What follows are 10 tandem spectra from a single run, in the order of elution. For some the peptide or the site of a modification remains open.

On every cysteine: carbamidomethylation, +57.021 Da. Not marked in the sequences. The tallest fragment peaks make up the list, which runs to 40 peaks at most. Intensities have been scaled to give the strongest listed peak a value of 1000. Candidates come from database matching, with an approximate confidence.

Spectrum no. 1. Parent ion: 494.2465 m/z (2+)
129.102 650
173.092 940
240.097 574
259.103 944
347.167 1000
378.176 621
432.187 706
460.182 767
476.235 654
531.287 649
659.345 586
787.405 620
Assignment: AEQQALGDR (prob. 95%)
Mass error: +0.3 ppm; Bonds covered: 4 of 8
Marked peaks: 173.092: a2; 347.167: y3; 531.287: y5; 659.345: y6; 787.405: y7

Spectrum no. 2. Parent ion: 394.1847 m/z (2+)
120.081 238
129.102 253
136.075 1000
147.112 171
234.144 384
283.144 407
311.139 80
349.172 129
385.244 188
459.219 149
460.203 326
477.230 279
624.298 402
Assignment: YFGSEGK (prob. 65%)
Marked peaks: 120.081: immonium F; 129.102: y1-H2O; 136.075: immonium Y; 147.112: y1; 283.144: a2; 311.139: b2; 459.219: y5-H2O; 460.203: y5-NH3; 477.230: y5; 624.298: y6

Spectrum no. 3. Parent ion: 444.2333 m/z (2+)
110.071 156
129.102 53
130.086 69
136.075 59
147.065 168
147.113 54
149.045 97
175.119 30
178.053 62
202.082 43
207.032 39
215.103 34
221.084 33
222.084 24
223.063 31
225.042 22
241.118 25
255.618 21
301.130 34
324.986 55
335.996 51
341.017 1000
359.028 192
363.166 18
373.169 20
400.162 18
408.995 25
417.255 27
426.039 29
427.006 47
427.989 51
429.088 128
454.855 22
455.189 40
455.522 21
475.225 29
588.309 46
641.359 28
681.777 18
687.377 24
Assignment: no peptide assigned

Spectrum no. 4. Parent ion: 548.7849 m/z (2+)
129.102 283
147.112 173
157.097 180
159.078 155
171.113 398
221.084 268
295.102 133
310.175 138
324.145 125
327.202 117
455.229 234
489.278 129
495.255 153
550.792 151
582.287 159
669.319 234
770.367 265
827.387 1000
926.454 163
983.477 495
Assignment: IGVGTSSGQYK (prob. 99%)
Mass error: -0.7 ppm; Bonds covered: 9 of 10
Marked peaks: 129.102: y1-H2O; 147.112: y1; 157.097: internal-GV; 159.078: internal-GT; 171.113: b2; 310.175: y2; 327.202: b4; 495.255: y4; 582.287: y5; 669.319: y6; 770.367: y7; 827.387: y8; 926.454: y9; 983.477: y10

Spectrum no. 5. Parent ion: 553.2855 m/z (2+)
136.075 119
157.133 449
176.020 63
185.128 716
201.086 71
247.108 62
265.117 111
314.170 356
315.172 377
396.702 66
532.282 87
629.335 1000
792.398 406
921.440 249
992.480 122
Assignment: no reliable match

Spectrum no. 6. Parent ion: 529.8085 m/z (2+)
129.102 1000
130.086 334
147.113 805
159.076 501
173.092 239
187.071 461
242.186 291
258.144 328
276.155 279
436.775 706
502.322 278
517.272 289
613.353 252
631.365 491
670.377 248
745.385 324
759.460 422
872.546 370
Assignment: GELKELLEK (prob. 99%)
Mass error: +0.5 ppm; Bonds covered: 7 of 8
Marked peaks: 129.102: y1-H2O; 130.086: y1-NH3; 147.113: y1; 159.076: a2; 187.071: b2; 242.186: internal-LK; 258.144: y2-H2O; 276.155: y2; 436.775: y7++; 502.322: y4; 613.353: y5-H2O; 631.365: y5; 670.377: b6; 759.460: y6; 872.546: y7

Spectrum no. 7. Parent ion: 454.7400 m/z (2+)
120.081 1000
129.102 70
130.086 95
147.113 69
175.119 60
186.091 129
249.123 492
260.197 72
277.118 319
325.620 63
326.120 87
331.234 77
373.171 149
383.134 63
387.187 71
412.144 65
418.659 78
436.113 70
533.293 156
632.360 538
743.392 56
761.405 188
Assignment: FEVSDAIK (prob. 95%)
Mass error: +0.4 ppm; Bonds covered: 6 of 7
Marked peaks: 120.081: immonium F; 129.102: y1-H2O; 130.086: y1-NH3; 147.113: y1; 249.123: a2; 260.197: y2; 277.118: b2; 331.234: y3; 373.171: internal-VSDA; 387.187: internal-SDAI; 533.293: y5; 632.360: y6; 743.392: y7-H2O; 761.405: y7

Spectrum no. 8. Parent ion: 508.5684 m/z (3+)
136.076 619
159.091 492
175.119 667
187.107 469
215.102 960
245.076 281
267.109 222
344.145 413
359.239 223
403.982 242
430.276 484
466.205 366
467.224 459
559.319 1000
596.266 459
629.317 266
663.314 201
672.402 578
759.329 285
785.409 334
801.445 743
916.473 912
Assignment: EHQALWYEYER (prob. 98%)
Mass error: -0.5 ppm; Bonds covered: 6 of 10
Marked peaks: 136.076: immonium Y; 159.091: immonium W; 175.119: y1; 267.109: b2; 466.205: b4; 467.224: y3; 596.266: y4; 759.329: y5
Another precursor seems to contribute: VDELEAALR [z=2] - 215.102: b2; 344.145: b3; 359.239: y3; 430.276: y4; 559.319: y5; 672.402: y6; 801.445: y7; 916.473: y8

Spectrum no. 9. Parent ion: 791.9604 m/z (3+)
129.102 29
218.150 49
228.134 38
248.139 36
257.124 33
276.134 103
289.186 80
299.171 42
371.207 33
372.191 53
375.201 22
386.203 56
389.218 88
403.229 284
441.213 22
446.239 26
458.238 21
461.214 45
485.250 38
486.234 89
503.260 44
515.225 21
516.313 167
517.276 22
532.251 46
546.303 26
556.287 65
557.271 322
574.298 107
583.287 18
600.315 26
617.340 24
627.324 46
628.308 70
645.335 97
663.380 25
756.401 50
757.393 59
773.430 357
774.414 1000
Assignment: unidentified

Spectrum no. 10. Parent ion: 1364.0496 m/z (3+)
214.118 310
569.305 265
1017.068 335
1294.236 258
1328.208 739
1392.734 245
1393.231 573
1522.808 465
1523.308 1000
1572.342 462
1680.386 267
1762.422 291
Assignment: VNINQYSQVFIEPSQFYPKPQPTPVISAQTLGEITR (prob. 60%)
Marked peaks: 214.118: b2; 569.305: b5; 1017.068: y19++; 1328.208: y24++; 1392.734: y25++; 1393.231: y25++ M+1; 1522.808: y27++; 1523.308: y27++ M+1; 1572.342: y28++

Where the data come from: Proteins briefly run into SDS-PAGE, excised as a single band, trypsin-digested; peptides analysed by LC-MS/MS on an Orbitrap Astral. Sample details: material: biological traces on historical clothing; extract: SDS-PAGE single band, trypsin digest. The peptides come from proteins digested with trypsin. Data acquired on Orbitrap Astral.